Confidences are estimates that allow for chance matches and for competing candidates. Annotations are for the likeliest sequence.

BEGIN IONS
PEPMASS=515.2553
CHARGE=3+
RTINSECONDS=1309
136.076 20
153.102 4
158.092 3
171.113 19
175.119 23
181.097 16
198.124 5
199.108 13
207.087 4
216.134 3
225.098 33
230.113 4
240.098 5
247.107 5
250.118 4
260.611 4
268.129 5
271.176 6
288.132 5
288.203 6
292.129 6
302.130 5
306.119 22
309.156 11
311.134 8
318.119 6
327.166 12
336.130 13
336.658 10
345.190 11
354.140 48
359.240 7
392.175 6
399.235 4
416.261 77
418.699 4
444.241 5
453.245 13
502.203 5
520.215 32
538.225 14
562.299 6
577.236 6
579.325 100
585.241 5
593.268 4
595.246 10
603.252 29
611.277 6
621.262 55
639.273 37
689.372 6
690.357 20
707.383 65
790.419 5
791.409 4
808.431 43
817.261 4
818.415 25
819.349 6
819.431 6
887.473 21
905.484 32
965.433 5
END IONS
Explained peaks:
y(1) +R 175.119
y(2) +L 288.203
y(3) +A 359.240
y(4) +G 416.261
y(5) +Y 579.325
y(6) +Q 707.383
y(7) +T 808.431
y(8) +P 905.484
y(8)^2 453.245
b(2) +HS 225.098
b(3) +E 354.140
b(5) +PS 538.225
b(6) +T 639.273
b(9) +PTQ 965.433
b(11)^2 +YG 593.268
y(1)-NH3 158.092
y(2)-NH3 271.176
y(4)-NH3 399.235
y(5)-NH3 562.299
y(6)-NH3 690.357
y(7)-H2O 790.419
y(7)-NH3 791.409
y(8)-H2O 887.473
y(8)-H2O^2 444.241
b(2)-H2O 207.087
b(3)-H2O 336.130
b(5)-H2O 520.215
b(5)-H2O^2 260.611
b(6)-H2O 621.262
b(6)-H2O^2 311.134
a(6) 611.277
int TP-CO 171.113
int TP-H2O 181.097
int TP 199.108
int TQ 230.113
int QY 292.129
int PTQ-H2O 309.156
int PTQ 327.166
imm. Y 136.076
Peptide: HSEPSTPTQYGALR (99%)
Modified residues: none; Calculated mass: 1542.7427 Da; Error: +0.9 ppm; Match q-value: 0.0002; Source protein: Disks large-associated protein 2 (Dlgap2, Q8BJ42); Position in protein: 810-823; Taxon: Mus musculus; Observed mass: 1542.744 Da

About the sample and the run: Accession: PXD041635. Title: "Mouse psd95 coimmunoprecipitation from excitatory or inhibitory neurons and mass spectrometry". The origin of the sample is Mus musculus. Conditions of this sample: genotype: PSD95-GFP knock-in, Cre in CaMKII excitatory neurons; neuron type: excitatory; extract: GFP nanobody pull-down of PSD95 complexes. The protease here was trypsin. Data were collected with HCD fragmentation on LTQ.